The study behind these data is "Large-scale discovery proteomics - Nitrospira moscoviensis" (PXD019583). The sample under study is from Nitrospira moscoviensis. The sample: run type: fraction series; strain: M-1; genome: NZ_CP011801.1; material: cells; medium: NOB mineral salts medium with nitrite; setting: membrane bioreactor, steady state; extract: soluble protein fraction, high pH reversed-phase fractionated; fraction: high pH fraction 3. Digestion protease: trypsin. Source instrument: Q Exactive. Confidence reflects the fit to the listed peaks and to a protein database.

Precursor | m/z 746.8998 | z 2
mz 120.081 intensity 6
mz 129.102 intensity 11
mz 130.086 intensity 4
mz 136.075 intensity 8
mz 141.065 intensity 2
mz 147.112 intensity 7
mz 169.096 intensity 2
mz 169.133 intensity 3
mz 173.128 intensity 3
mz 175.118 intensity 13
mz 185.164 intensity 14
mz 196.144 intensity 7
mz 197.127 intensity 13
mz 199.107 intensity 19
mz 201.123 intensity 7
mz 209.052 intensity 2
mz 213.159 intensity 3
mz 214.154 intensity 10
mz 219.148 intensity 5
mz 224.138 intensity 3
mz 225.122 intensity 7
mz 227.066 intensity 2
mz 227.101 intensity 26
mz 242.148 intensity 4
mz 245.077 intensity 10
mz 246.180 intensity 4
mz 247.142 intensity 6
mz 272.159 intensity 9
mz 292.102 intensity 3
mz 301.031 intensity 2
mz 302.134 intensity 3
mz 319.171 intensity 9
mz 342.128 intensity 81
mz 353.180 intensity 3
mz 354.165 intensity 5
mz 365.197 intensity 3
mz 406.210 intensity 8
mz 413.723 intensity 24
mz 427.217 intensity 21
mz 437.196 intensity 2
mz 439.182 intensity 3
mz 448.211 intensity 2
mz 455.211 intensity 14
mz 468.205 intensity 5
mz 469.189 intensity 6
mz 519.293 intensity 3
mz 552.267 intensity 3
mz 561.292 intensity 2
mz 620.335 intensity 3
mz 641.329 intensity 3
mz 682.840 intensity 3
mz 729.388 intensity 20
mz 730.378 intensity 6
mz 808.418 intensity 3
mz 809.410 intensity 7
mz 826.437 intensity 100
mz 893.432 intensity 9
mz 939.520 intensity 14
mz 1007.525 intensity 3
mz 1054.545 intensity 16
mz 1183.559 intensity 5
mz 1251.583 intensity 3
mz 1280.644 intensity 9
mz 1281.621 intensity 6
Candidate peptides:
* IVPEDLPPAIEGSR (confidence 0.99)
Calculated mass: 1491.7933 Da
Share of listed intensity explained: 55%
Backbone bonds with an ion: 9 of 13
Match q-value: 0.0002
From protein: Transcriptional regulatory protein ZraR (zraR, A0A0K2GHG5)
Position in protein: 384-397
Protein's organism: Nitrospira moscoviensis
Residues whose order the peaks leave open: I1-V2, P3-E4, P8-A9, G12-S13
Peaks accounted for: 175.118 y(1) | 185.164 a(2) | 213.159 b(2) | 319.171 y(3) | 342.128 int(PED) | 365.197 y(7)++ | 413.723 y(8)++ | 448.211 y(4) | 455.211 int(PEDL) | 552.267 int(PEDLP) | 561.292 y(5) | 729.388 y(7) | 808.418 y(8)-H2O | 809.410 y(8)-NH3 | 826.437 y(8) | 939.520 y(9) | 1054.545 y(10) | 1280.644 y(12)